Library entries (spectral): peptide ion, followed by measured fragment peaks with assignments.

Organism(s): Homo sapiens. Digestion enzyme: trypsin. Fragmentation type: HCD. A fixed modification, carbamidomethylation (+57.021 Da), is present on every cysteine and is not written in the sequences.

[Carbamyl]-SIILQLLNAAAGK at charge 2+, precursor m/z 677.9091
{101.071, 69} imm Q
{102.055, 110}
{104.053, 51}
{109.102, 42}
{110.071, 56}
{120.081, 480}
{123.081, 90}
{129.103, 178} y1-H2O
{130.086, 59} y1-NH3
{133.044, 51}
{133.086, 145}
{136.076, 108}
{145.061, 59}
{147.113, 140} y1
{157.097, 50}
{171.112, 41}
{173.056, 193}
{173.129, 102}
{175.119, 80}
{181.122, 55}
{183.113, 45}
{185.165, 42}
{186.124, 41} y2-H2O
{187.108, 42} y2-NH3
{199.132, 46}
{199.181, 140} internal-II-CO
{201.087, 126}
{201.124, 153}
{204.134, 229} y2
{226.119, 878} b2-H2O
{227.176, 116} internal-II
{228.134, 62} internal-LN
{240.134, 40}
{242.150, 134} internal-LQ
{244.129, 712} b2
{275.172, 328} y3
{286.140, 144}
{329.218, 171} a3
{346.209, 142} y4
{355.234, 128} internal-ILQ
{357.213, 1000} b3
{371.240, 48}
{385.209, 50}
{417.248, 106} y5
{470.298, 320} b4
{523.286, 82}
{531.289, 312} y6
{587.315, 42}
{594.327, 64}
{598.359, 68} b5
{644.373, 426} y7
{659.370, 55}
{711.443, 92} b6
{747.369, 80}
{757.457, 380} y8
{795.450, 43}
{867.510, 57}
{868.492, 249} y9-NH3
{885.516, 394} y9
{887.507, 49}
{998.600, 441} y10
{1009.606, 60} b9
{1059.532, 59}
{1111.689, 86} y11
Estimated probability: 0.99